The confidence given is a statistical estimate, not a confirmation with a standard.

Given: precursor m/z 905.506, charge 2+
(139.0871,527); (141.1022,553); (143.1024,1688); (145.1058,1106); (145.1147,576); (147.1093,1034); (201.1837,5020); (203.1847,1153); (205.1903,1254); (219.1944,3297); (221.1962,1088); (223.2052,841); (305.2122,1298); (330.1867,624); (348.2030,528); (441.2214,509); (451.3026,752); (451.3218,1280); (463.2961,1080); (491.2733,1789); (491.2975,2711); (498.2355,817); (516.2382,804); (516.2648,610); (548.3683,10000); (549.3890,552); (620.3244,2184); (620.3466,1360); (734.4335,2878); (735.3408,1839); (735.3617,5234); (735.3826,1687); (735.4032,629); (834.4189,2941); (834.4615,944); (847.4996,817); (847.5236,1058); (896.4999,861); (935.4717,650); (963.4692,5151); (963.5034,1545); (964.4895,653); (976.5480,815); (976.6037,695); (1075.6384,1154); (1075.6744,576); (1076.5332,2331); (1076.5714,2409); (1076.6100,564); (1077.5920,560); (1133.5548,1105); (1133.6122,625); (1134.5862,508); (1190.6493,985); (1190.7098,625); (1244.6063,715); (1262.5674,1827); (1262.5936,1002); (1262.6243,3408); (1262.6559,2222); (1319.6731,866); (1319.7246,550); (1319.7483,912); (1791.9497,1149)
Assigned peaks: y2 = 548.3683, b3 = 735.3617, b5 = 963.4692, b8 = 1262.6243, b4 = 834.4189, y4 = 734.4335, b1 = 491.2975, b6 = 1076.5714, b2 = 620.3244, tag ion = 305.2122, y1 = 451.3218, y7 = 1075.6384, a1 = 463.2961, y5 = 847.5236, y8 = 1190.6493, parent-H2O^2 = 896.4999, y6 = 976.5480, b8-H2O = 1244.6063, a5 = 935.4717, y9 = 1319.7246
ID: [iTRAQ8plex]-WEDVEIGEPK[iTRAQ8plex] - 99%
Modified residues: an iTRAQ 8-plex tag on the N-terminus and an iTRAQ 8-plex tag on K10
Chemical formula: C68[13C]14H128N18[15N]2O25
Explained intensity: 49%
Backbone bonds with an ion: 8 of 9
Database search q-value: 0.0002
Neutral mass: 1808.997 Da
Residues whose order the peaks leave open: G7-E8

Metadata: Biological source: Arachis hypogaea. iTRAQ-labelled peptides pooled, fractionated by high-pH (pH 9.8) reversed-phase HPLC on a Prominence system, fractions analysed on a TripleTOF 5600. Protease for the digest: trypsin. Analysis was carried out on TripleTOF 5600.